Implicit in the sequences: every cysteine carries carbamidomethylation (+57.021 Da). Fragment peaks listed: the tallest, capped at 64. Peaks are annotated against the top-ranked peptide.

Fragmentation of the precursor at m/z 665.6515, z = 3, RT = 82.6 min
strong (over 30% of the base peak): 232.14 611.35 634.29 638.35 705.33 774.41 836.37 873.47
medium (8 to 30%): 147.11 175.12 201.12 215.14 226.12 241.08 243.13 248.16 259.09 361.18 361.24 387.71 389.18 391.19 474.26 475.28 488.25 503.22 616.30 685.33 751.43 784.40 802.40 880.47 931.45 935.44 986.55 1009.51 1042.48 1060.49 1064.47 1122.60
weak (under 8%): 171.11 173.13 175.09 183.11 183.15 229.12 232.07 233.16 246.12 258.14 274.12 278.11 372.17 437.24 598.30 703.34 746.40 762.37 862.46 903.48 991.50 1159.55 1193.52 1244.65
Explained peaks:
175.12: y1 +R
232.14: y2 +G
361.18: y3 +E
474.26: y4 +L
634.29: y5 +C
705.33: y6 +A
836.37: y7 +M
935.44: y8 +V
1064.47: y9 +E
1193.52: y10 +E
171.11: b2 +LG
503.22: b5 +ATC
616.30: b6 +L
703.34: b7 +S
802.40: b8 +V
931.45: b9 +E
1060.49: b10 +E
1159.55: b11 +V
598.30: b6-H2O
685.33: b7-H2O
784.40: b8-H2O
1042.48: b10-H2O
173.13: LS-CO internal
183.11: LS-H2O internal
201.12: LS internal
215.14: LE-CO internal
229.12: VE internal
232.07: AC internal
241.08: EE-H2O internal
243.13: LE internal
246.12: CL-CO internal
259.09: EE internal
274.12: CL internal
Leading candidate: LGATCLSVEEVMACLEGR (firm)
Modified residues: only the fixed ones
Monoisotopic mass: 1993.9271 Da
Bond coverage: 14 of 17
Likely interfering peptide: SGLKPQYVLEELYNLTK (3+), giving y1 147.11, y2 248.16, b3 258.14, y3 361.24, y4 475.28, b6 611.35, y5 638.35, y6 751.43, b7 774.41, b8 873.47, y7 880.47, b9 986.55, y8 1009.51, y9 1122.60, b11 1244.65

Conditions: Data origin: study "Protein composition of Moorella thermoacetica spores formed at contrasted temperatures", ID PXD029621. Sample organism: Moorella thermoacetica ATCC 39073. Digestion protease: trypsin. Which instrument and fragmentation? Exactive Plus and HCD.